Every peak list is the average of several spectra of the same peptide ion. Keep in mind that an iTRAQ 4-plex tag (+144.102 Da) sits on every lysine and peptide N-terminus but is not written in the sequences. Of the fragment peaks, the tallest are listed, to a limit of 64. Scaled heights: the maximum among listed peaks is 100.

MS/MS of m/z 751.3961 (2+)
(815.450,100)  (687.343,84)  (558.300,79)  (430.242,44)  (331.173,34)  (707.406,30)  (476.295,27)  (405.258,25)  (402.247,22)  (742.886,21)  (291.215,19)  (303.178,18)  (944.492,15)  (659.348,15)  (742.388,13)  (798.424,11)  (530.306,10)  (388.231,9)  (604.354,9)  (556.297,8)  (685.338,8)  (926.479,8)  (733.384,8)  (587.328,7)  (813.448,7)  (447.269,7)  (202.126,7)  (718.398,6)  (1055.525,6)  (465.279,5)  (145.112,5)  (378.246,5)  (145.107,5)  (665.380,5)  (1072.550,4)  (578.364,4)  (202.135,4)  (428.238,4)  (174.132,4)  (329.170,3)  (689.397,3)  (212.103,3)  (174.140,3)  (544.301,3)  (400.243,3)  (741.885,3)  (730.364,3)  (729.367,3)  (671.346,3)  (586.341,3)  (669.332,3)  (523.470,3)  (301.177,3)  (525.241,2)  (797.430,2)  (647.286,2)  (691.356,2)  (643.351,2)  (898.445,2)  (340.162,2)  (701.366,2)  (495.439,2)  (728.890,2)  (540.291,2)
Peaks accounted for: cleaved tag (145.107) | internal PN (212.103) | y1 (291.215) | a2 (303.178) | b2 (331.173) | internal PNQ (340.162) | y2-NH3 (388.231) | a3 (402.247) | y2 (405.258) | b3 (430.242) | y3 (476.295) | internal PNQAN (525.241) | a4 (530.306) | b4-H2O (540.291) | b4 (558.300) | y4-H2O (586.341) | y4-NH3 (587.328) | y4 (604.354) | a5 (659.348) | b5-H2O (669.332) | b5 (687.343) | y5-NH3 (701.366) | y5 (718.398) | precursor-H2O++ (742.388) | precursor-NH3++ (742.886) | y6-NH3 (798.424) | y6 (815.450) | b7 (898.445) | y7-H2O (926.479) | y7 (944.492) | y8-NH3 (1055.525) | y8 (1072.550)
Proposed sequence: GEVQEPNQANK
How sure: 0.99
Calculated monoisotopic mass: 1500.7776 Da
Cleavages seen: 9 of 10
From protein: Merozoite surface protein 2 (MSP2, P50498)
Residues: 135-145
Protein's organism: Plasmodium falciparum
Order not fixed by the main ion series: G1-E2

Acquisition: The sample comes from Plasmodium falciparum. Precursors were fragmented using HCD.